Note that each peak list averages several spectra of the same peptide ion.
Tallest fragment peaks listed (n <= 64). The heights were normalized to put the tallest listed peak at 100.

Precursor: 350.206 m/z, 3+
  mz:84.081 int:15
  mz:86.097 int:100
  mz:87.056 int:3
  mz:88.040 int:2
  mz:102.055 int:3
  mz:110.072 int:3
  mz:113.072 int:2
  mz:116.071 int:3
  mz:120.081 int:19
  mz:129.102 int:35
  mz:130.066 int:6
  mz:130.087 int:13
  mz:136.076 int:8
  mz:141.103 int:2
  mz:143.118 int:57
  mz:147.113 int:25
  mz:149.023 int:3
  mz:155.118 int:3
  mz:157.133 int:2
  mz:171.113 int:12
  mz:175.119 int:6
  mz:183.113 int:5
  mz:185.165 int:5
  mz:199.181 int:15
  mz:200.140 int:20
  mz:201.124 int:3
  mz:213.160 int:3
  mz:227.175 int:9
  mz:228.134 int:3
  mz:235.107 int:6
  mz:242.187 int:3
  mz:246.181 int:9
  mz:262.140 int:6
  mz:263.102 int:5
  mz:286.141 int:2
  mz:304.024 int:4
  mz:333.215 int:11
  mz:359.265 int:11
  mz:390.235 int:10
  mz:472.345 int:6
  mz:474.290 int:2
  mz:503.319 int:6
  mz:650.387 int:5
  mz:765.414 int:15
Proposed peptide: LGIDFLKDK (confidence 0.99)
Modifications: none
Elemental formula: C49H81N11O14
Bonds covered: 7 of 8
Source protein: UDP-galactopyranose mutase (glf, P37747)
Position in protein: 209-217
Organism: Escherichia coli
Stretches of unproven order: L1-G2
Peak labels: 147.113: y1 | 262.140: y2 | 390.235: y3 | 503.319: y4 | 650.387: y5 | 765.414: y6 | 171.113: b2 | 129.102: y1-H2O | 130.087: y1-NH3 | 143.118: a2 | 235.107: int. DF-CO | 242.187: int. LK | 263.102: int. DF | 286.141: int. GID | 84.081: K-NH3 immonium | 86.097: L/I immonium | 88.040: D immonium | 120.081: F immonium

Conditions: Species of origin: Escherichia coli. The experiment used HCD for fragmentation.